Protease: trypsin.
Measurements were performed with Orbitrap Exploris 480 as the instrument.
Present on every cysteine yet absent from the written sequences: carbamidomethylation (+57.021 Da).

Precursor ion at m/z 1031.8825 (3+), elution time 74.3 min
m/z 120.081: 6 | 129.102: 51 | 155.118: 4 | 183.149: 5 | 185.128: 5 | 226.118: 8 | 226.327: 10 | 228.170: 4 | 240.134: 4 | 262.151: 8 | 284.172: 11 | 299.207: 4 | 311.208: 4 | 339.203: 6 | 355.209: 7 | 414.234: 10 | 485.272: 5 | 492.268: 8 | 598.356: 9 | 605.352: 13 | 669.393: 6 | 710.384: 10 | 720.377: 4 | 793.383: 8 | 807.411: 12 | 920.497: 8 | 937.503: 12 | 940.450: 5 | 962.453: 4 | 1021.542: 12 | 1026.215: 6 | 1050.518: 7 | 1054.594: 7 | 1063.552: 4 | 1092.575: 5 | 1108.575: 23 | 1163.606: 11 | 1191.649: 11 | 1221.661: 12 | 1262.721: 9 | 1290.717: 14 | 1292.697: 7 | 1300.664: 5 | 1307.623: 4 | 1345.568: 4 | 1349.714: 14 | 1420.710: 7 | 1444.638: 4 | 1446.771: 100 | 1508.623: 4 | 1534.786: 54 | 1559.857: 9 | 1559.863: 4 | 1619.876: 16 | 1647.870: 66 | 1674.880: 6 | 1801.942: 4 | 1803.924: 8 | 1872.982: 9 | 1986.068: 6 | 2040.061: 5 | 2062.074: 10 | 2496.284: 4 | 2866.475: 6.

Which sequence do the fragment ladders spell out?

A neutral mass of 3092.626 Da follows from the precursor at m/z 1031.8825 with charge 3+.

y series, reading in from the C-terminus, initial value water plus a proton (19.018):
y2 284.172: +265.154 = tentatively H + K, order unknown
y3 355.209: +71.037 = A
y4 492.268: +137.059 = H
y5 605.352: +113.084 = L/I
y6 720.377: +115.025 = D
y7 807.411: +87.034 = S
y8 920.497: +113.086 = L/I
y9 1021.542: +101.045 = T
y10 1108.575: +87.033 = S
y11 1221.661: +113.086 = L/I
y12 1292.697: +71.036 = A
y13 1349.714: +57.017 = G
y14 1446.771: +97.057 = P
y15 1559.857: +113.086 = L/I
y16 1674.880: +115.023 = D
y17 1803.924: +129.044 = E
y19 2040.061: +236.137 = tentatively H + V, order unknown
y 2496.284: +456.223 = residues left unassigned
y 2866.475: +370.191 = residues left unassigned
Subtracting the last y ion from MH+: 227.16 = tentatively A + R, or K + V, order unknown

Series: b; read from: N-terminus; start: a proton (1.007):
b2 228.170: +227.163 = tentatively K + V, order unknown
b3 299.207: +71.037 = A
b4 414.234: +115.027 = D
b5 485.272: +71.038 = A
b6 598.356: +113.084 = L/I
b7 669.393: +71.037 = A
b 1054.594: +385.201 = residues left unassigned
b 1191.649: +137.055 = H
b 1290.717: +99.068 = V
b 1534.786: +244.069 = tentatively D + E, or M(+15.99) + P, order unknown
b 1647.870: +113.084 = L/I
b 1801.942: +154.072 = tentatively G + P, order unknown
b 1872.982: +71.040 = A
b 1986.068: +113.086 = L/I

The steps fix [227.163]ADALA[385.201]HVEDLPGALSTLSDLHA[265.154], where a mass stands for residues that they leave open. I and L are not distinguished.

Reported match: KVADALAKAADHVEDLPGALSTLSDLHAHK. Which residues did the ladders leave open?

Gap 227.163 -> KV (227.163)
Gap 385.201 -> KAAD (385.196)
Gap 265.154 -> HK (265.154)
The whole peptide comes to 3092.625 Da, against 3092.626 measured.

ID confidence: 99%
Assigned peaks:
129.102,y1-H2O
185.128,int AL
226.118,int PGA
228.170,b2
284.172,y2
299.207,b3
339.203,int LPGA
355.209,y3
414.234,b4
485.272,b5
492.268,y4
598.356,b6
605.352,y5
669.393,b7
710.384,b14++
720.377,y6
807.411,y7
920.497,y8
1021.542,y9
1026.215,prec-NH3+++
1054.594,b11
1108.575,y10
1191.649,b12
1221.661,y11
1262.721,a13
1290.717,b13
1292.697,y12
1349.714,y13
1446.771,y14
1534.786,b15
1559.857,y15
1619.876,a16
1647.870,b16
1674.880,y16
1801.942,b18
1803.924,y17
1872.982,b19
1986.068,b20
2040.061,y19
2496.284,y24
2866.475,y28